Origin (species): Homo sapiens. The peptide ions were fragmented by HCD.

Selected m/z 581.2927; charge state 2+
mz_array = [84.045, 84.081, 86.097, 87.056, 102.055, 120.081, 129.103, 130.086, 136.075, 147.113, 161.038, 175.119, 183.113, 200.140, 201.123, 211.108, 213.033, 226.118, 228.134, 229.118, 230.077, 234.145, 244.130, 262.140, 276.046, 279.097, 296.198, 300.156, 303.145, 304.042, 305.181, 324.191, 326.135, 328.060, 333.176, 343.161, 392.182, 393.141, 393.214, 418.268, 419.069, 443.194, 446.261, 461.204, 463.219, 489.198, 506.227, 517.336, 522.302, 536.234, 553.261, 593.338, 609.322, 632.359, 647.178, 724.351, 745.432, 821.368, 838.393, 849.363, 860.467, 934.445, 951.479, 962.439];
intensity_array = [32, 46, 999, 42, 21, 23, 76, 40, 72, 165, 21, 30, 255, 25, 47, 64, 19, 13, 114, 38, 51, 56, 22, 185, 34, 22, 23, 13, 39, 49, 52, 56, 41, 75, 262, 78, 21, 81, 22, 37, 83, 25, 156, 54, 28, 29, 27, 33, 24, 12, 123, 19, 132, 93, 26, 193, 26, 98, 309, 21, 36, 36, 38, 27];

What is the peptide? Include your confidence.
(pyro)-QVLNDYLADK
P(correct): 99%

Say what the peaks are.
mz,ion
86.10,imm(L/I)
838.39,y7
333.18,y3
183.11,a2
724.35,y6
262.14,y2
147.11,y1
446.26,y4
609.32,y5
553.26,b5
228.13,internal LN
821.37,y7-NH3
393.14,internal NDY
343.16,internal LND
129.10,y1-H2O
136.08,imm(Y)
211.11,b2
324.19,b3
230.08,internal ND
84.08,imm(K-NH3)
87.06,imm(N)
130.09,y1-NH3
951.48,y8
934.45,y8-NH3
84.05,a1
463.22,internal DYLA
506.23,internal LNDY
200.14,internal LN-CO
296.20,a3
244.13,y2-H2O
279.10,internal DY
392.18,internal DYL
300.16,internal LAD
536.23,b5-NH3

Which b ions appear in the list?
b2, b3 and b5.

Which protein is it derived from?
Elongation factor 1-beta (EEF1B2, P24534), residues 13 to 22.